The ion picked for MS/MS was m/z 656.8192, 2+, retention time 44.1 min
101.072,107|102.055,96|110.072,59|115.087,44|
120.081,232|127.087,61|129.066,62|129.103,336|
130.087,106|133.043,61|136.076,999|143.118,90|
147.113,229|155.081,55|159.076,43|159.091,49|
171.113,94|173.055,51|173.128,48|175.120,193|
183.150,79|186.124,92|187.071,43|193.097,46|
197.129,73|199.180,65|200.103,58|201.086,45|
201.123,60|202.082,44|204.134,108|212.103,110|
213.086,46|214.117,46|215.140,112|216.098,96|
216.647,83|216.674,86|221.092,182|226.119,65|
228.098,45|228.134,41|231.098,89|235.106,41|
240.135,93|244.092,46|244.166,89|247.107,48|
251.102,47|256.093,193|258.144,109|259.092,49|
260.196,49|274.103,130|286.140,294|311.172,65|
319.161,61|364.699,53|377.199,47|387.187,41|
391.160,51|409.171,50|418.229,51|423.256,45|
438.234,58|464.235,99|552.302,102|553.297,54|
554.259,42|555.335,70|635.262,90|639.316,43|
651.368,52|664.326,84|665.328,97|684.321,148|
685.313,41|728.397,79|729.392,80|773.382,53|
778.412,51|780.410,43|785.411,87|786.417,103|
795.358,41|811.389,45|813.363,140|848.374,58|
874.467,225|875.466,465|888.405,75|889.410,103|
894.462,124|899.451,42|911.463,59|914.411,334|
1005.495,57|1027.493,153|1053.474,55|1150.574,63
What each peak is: 147.113 (y(1) +K), 377.199 (y(3) +TE), 464.235 (y(4) +S), 684.321 (y(6) +GY), 813.363 (y(7) +E), 914.411 (y(8) +T), 1027.493 (y(9) +L), 173.055 (b(2) +GD), 286.140 (b(3) +I), 129.103 (y(1)-H2O), 130.087 (y(1)-NH3), 795.358 (y(7)-H2O), 258.144 (a(3)), 409.171 (GYST internal), 102.055 (immonium E), 136.076 (immonium Y)
ID: GDILTEGYSTEK
Confidence in the match: 0.99
Chemical formula: C56H89N13O23 | Monoisotopic mass: 1311.6194 Da | Mass error: +3.4 ppm | Share of listed intensity explained: 33% | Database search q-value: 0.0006 | Precursor neutral mass: 1311.624 Da

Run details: For digestion, trypsin was used. Fragmentation mode: HCD.